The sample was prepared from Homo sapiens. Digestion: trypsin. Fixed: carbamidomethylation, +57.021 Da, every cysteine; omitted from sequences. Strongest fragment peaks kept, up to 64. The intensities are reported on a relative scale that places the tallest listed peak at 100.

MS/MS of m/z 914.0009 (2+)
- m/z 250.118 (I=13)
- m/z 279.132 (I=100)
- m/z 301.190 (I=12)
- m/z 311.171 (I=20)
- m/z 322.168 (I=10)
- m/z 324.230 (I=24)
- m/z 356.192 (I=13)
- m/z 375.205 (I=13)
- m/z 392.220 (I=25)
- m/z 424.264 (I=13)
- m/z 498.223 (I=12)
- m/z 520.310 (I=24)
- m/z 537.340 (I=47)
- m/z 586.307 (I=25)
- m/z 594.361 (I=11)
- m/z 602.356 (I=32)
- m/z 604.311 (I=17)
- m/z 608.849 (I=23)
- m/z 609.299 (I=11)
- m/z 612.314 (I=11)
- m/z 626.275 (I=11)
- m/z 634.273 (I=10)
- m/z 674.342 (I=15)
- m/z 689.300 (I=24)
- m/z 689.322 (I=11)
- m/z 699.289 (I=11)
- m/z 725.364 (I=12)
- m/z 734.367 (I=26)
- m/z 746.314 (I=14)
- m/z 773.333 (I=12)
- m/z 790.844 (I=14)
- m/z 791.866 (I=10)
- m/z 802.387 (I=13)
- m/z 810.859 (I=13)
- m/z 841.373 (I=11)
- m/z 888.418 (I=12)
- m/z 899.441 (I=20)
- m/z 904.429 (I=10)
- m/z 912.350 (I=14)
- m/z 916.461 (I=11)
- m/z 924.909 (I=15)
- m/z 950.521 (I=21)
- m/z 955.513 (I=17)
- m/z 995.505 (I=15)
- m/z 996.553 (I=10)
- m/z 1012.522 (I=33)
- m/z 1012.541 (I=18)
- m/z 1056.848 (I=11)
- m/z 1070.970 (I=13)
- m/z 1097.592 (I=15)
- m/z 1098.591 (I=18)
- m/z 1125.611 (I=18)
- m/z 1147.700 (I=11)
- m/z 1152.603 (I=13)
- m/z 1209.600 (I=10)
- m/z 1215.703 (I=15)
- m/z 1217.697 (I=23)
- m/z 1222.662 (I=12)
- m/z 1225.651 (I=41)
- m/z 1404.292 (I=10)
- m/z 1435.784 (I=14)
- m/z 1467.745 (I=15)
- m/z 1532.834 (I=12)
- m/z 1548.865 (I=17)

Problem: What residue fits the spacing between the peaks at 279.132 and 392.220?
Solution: A residue mass of 113.084, that of leucine or isoleucine (L/I), matches the observed gap of 113.088.

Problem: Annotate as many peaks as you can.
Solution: 279.132 -> y2 +PY; 392.220 -> y3 +L; 602.356 -> y5 +PI; 311.171 -> b3 +VNP; 537.340 -> b5 +IL; 594.361 -> b6 +G; 950.521 -> b9 +PQM; 1097.592 -> b10 +F; 1225.651 -> b11 +Q; 1435.784 -> b13 +PI; 1548.865 -> b14 +L; 520.310 -> b5-NH3; 324.230 -> internal PIL; 1098.591 -> b10 M+1

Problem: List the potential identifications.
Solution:
1) VNPILGPQMFQPILPY: 0.99

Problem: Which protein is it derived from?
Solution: Importin-11 (IPO11, Q9UI26), residues 758 to 773.

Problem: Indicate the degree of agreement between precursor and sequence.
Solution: The deviation from the calculated m/z of 913.9973 is +3.9 ppm.